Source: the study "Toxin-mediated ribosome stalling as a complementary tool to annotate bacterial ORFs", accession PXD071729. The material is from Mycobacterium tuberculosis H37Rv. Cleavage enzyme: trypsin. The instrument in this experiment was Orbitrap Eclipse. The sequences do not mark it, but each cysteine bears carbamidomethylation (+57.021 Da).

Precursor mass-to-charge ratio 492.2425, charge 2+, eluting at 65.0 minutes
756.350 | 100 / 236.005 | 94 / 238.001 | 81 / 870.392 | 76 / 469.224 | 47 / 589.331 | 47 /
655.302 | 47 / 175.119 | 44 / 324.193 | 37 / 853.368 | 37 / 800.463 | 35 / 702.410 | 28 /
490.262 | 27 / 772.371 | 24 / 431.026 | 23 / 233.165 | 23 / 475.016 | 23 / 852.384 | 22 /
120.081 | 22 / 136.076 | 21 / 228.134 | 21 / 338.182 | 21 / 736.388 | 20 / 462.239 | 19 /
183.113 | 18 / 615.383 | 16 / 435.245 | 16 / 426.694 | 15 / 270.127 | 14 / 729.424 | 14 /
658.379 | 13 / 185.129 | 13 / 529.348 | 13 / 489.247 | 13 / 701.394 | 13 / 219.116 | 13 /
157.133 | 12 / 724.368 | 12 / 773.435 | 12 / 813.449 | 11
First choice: INTWMYR
Conf.: confident, 99%
Modifications: none
Chemical formula: C45H66N12O11S
Cleavages seen: 6 of 6
Source protein: Deazaflavin-dependent nitroreductase (ddn, P9WP15)
Location: 24-30
Taxon: Mycobacterium tuberculosis
Observed mass: 982.470 Da
Order not shown by the fragments: none
What each peak is: 175.119 y1+, 338.182 y2+, 469.224 y3+, 655.302 y4+, 756.350 y5+, 870.392 y6+, 228.134 b2+, 852.384 y6-H2O+, 853.368 y6-NH3+, 426.694 y6-H2O++, 136.076 imm Y